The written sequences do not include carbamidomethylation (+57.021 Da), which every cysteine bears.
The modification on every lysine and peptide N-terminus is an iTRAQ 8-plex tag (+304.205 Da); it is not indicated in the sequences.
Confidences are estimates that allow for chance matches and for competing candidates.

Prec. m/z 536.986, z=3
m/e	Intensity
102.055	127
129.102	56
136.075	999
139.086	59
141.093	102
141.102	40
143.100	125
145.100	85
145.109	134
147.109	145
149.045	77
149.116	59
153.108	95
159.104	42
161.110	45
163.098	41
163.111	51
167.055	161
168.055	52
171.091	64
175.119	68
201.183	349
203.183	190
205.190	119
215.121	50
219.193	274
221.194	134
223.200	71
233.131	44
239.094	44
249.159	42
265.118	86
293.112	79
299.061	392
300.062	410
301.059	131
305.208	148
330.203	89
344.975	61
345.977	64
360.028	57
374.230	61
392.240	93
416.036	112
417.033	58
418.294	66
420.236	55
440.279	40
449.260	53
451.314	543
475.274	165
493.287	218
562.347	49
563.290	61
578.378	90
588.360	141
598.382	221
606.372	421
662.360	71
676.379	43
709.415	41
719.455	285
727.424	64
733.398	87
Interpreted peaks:
- y_1, 451.314
- y_2, 598.382
- y_3, 727.424
- b_1, 392.240
- b_2, 493.287
- b_3, 606.372
- b_4, 719.455
- y_3-H2O, 709.415
- b_2-H2O, 475.274
- b_3-H2O, 588.360
- a_3, 578.378
- immonium E, 102.055
- immonium Y, 136.075
- whole tag, 305.208
Proposed peptide: STLLYEFK [high]
Mods: only the fixed ones; Monoisotopic mass: 1607.9384 Da; Protein's organism: Microcystis aeruginosa; Observed mass: 1607.936 Da; Order taken from the database: none

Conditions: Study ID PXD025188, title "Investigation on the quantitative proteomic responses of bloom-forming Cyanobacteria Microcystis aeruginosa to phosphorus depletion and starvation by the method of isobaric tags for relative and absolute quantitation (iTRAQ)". This one is from Microcystis aeruginosa. Recorded for this sample: strain: FACHB-905; material: cells; medium: BG-11 with varied phosphorus; time: 7 days; mixed conditions: phosphorus 5.4 mg/L (2 replicates), 0.054 mg/L (3 replicates), 0 mg/L (3 replicates); fraction: SCX fraction 7. The digest was prepared with trypsin. For these measurements the instrument was Q Exactive HF and fragmentation was done by HCD.